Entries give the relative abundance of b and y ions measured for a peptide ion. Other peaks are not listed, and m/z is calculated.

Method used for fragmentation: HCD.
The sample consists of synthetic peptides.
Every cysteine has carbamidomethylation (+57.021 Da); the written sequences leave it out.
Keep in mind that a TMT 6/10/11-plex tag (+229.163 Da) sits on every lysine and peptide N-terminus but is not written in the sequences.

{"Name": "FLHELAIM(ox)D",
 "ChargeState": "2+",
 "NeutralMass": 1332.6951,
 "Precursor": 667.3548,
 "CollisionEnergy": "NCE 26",
 "ms2": {"281.080": [43, "y2+"],"377.239": [1, "b1+"],"378.716": [16, "b4++"],"394.164": [19, "y3+"],"435.258": [26, "b5++"],"465.201": [6, "y4+"],"470.776": [100, "b6++"],"490.323": [5, "b2+"],"527.318": [28, "b7++"],"578.285": [3, "y5+"],"600.836": [42, "b8++"],"627.382": [10, "b3+"],"707.328": [1, "y6+"],"756.424": [17, "b4+"],"869.508": [24, "b5+"],"940.545": [40, "b6+"],"1053.629": [30, "b7+"]}}

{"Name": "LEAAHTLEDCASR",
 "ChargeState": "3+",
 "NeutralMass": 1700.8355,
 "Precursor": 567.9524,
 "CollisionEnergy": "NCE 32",
 "ms2": {"175.119": [10, "y1+"],"262.151": [3, "y2+"],"333.188": [3, "y3+"],"343.254": [3, "b1+"],"376.219": [71, "b5++"],"426.742": [63, "b6++"],"472.297": [11, "b2+"],"483.285": [6, "b7++"],"493.219": [33, "y4+"],"543.334": [29, "b3+"],"544.743": [11, "y9++"],"547.806": [10, "b8++"],"605.319": [10, "b9++"],"608.246": [25, "y5+"],"614.371": [100, "b4+"],"615.780": [1, "y11++"],"685.335": [2, "b10++"],"720.853": [1, "b11++"],"737.288": [43, "y6+"],"751.430": [7, "b5+"],"764.369": [3, "b12++"],"850.372": [39, "y7+"],"951.420": [38, "y8+"],"1088.479": [2, "y9+"]}}

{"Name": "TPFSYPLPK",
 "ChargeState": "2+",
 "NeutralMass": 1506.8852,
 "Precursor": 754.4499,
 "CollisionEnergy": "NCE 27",
 "ms2": {"331.218": [100, "b1+"],"376.276": [3, "y1+"],"423.768": [1, "y5++"],"473.328": [74, "y2+"],"575.339": [7, "b3+"],"586.413": [3, "y3+"],"589.345": [20, "y8++"],"662.371": [14, "b4+"],"683.465": [52, "y4+"],"825.434": [22, "b5+"],"846.529": [7, "y5+"],"922.487": [1, "b6+"],"933.561": [5, "y6+"],"1035.571": [11, "b7+"],"1080.629": [1, "y7+"],"1177.682": [25, "y8+"]}}

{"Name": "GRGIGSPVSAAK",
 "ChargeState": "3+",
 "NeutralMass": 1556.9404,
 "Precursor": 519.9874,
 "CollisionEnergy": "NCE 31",
 "ms2": {"222.150": [2, "b2++"],"250.661": [2, "b3++"],"307.203": [2, "b4++"],"335.714": [3, "b5++"],"376.276": [20, "y1+"],"379.230": [19, "b6++"],"401.255": [8, "y6++"],"427.756": [10, "b7++"],"443.293": [1, "b2+"],"447.313": [38, "y2+"],"477.290": [52, "b8++"],"518.350": [37, "y3+"],"556.325": [22, "b10++"],"591.843": [13, "b11++"],"605.382": [100, "y4+"],"670.420": [1, "b5+"],"704.450": [13, "y5+"],"757.452": [9, "b6+"],"801.503": [17, "y6+"],"888.535": [2, "y7+"],"945.557": [2, "y8+"],"953.573": [8, "b8+"],"1040.605": [3, "b9+"],"1058.641": [1, "y9+"],"1111.642": [2, "b10+"],"1182.679": [2, "b11+"]}}

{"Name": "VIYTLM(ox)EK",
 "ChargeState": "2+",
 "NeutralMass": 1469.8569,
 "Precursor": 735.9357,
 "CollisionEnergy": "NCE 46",
 "ms2": {"329.239": [100, "b1+"],"376.276": [22, "y1+"],"442.323": [47, "b2+"],"505.318": [12, "y2+"],"605.386": [26, "b3+"],"706.434": [16, "b4+"],"819.518": [3, "b5+"]}}

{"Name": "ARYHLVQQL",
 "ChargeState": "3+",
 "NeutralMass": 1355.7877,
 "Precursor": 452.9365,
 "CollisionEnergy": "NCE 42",
 "ms2": {"132.102": [15, "y1+"],"229.158": [7, "b2++"],"301.207": [2, "b1+"],"310.690": [4, "b3++"],"379.219": [100, "b4++"],"435.761": [47, "b5++"],"457.308": [3, "b2+"],"485.295": [16, "b6++"],"549.325": [6, "b7++"],"620.372": [5, "b3+"],"757.431": [14, "b4+"],"870.515": [4, "b5+"],"969.583": [1, "b6+"]}}

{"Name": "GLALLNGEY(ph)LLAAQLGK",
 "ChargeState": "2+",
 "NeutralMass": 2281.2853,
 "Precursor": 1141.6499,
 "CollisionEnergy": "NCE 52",
 "ms2": {"287.192": [81, "b1+"],"376.276": [8, "y1+"],"400.276": [93, "b2+"],"433.297": [14, "y2+"],"471.313": [100, "b3+"],"546.381": [6, "y3+"],"584.397": [36, "b4+"],"674.440": [1, "y4+"],"697.481": [10, "b5+"],"745.477": [2, "y5+"],"811.524": [5, "b6+"],"868.545": [3, "b7+"],"997.588": [5, "b8+"]}}

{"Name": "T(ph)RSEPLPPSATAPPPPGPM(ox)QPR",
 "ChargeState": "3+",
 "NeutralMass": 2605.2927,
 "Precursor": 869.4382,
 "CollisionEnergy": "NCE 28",
 "ms2": {"175.119": [2, "y1+"],"272.172": [2, "y2+"],"392.184": [3, "b4++"],"399.700": [6, "y7++"],"411.184": [1, "b1+"],"440.710": [1, "b5++"],"448.226": [31, "y8++"],"496.753": [27, "y9++"],"497.252": [20, "b6++"],"545.279": [100, "y10++"],"545.778": [50, "b7++"],"567.285": [1, "b2+"],"580.798": [2, "y11++"],"594.305": [2, "b8++"],"637.821": [4, "b9++"],"673.339": [5, "b10++"],"723.863": [11, "b11++"],"759.382": [30, "b12++"],"783.360": [4, "b4+"],"798.393": [8, "y7+"],"807.409": [21, "y16++"],"807.908": [20, "b13++"],"895.445": [19, "y8+"],"992.498": [25, "y9+"],"993.497": [25, "b6+"],"1089.551": [51, "y10+"],"1090.550": [22, "b7+"],"1160.588": [4, "y11+"],"1261.636": [3, "y12+"],"1516.758": [2, "y15+"],"1517.756": [8, "b12+"],"1613.810": [1, "y16+"]}}

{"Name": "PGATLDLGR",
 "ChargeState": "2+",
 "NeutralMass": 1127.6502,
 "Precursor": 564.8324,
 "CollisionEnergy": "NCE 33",
 "ms2": {"175.119": [14, "y1+"],"232.140": [2, "y2+"],"345.224": [100, "y3+"],"384.244": [3, "b2+"],"455.282": [5, "b3+"],"460.251": [1, "y4+"],"556.329": [11, "b4+"],"573.336": [1, "y5+"],"669.413": [4, "b5+"],"674.383": [2, "y6+"],"745.420": [1, "y7+"],"784.440": [52, "b6+"],"802.442": [3, "y8+"],"897.524": [4, "b7+"],"954.546": [4, "b8+"]}}

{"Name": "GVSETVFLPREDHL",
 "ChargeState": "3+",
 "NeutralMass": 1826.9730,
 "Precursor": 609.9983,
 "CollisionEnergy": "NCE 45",
 "ms2": {"132.102": [6, "y1+"],"269.161": [26, "y2+"],"287.192": [38, "b1+"],"383.696": [2, "y6++"],"384.188": [7, "y3+"],"386.260": [65, "b2+"],"473.292": [61, "b3+"],"513.230": [4, "y4+"],"602.335": [100, "b4+"],"658.382": [3, "b10++"],"669.331": [2, "y5+"],"703.382": [76, "b5+"],"722.904": [2, "b11++"],"766.384": [25, "y6+"],"780.417": [8, "b12++"],"802.451": [21, "b6+"],"879.468": [5, "y7+"],"949.519": [7, "b7+"],"1026.537": [7, "y8+"],"1062.603": [2, "b8+"],"1125.605": [1, "y9+"]}}

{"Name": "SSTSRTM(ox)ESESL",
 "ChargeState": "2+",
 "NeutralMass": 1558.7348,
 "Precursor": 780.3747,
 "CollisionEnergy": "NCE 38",
 "ms2": {"132.102": [35, "y1+"],"219.134": [100, "y2+"],"317.202": [62, "b1+"],"348.177": [8, "y3+"],"404.234": [40, "b2+"],"425.235": [29, "b6++"],"435.209": [6, "y4+"],"505.282": [42, "b3+"],"563.274": [27, "b8++"],"592.314": [46, "b4+"],"606.790": [19, "b9++"],"671.311": [62, "b10++"],"714.827": [40, "b11++"],"1156.515": [6, "y10+"],"1243.547": [8, "y11+"],"1341.615": [92, "b10+"]}}

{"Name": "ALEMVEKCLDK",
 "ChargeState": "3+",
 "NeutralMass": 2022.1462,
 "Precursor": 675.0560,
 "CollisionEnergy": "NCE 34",
 "ms2": {"301.207": [1, "b1+"],"376.276": [4, "y1+"],"543.334": [1, "b3+"],"561.341": [2, "y5++"],"675.397": [100, "y7++"],"824.446": [2, "b10++"]}}

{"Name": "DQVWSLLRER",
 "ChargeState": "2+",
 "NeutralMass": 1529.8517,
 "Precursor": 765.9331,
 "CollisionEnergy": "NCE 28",
 "ms2": {"175.119": [38, "y1+"],"304.162": [5, "y2+"],"345.197": [23, "b1+"],"460.263": [2, "y3+"],"473.256": [7, "b2+"],"572.324": [7, "b3+"],"573.347": [2, "y4+"],"593.838": [100, "y9++"],"614.356": [5, "b8++"],"678.877": [25, "b9++"],"686.431": [1, "y5+"],"758.403": [9, "b4+"],"773.463": [3, "y6+"],"845.435": [3, "b5+"],"958.520": [2, "b6+"],"959.542": [4, "y7+"],"1058.611": [2, "y8+"],"1071.604": [2, "b7+"],"1186.669": [5, "y9+"],"1227.705": [1, "b8+"],"1356.747": [8, "b9+"]}}

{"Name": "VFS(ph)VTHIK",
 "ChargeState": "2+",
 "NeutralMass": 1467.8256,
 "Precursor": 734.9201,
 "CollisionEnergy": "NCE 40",
 "ms2": {"329.239": [70, "b1+"],"376.276": [100, "y1+"],"476.307": [26, "b2+"],"489.360": [50, "y2+"],"626.419": [35, "y3+"],"727.466": [27, "y4+"],"826.535": [9, "y5+"]}}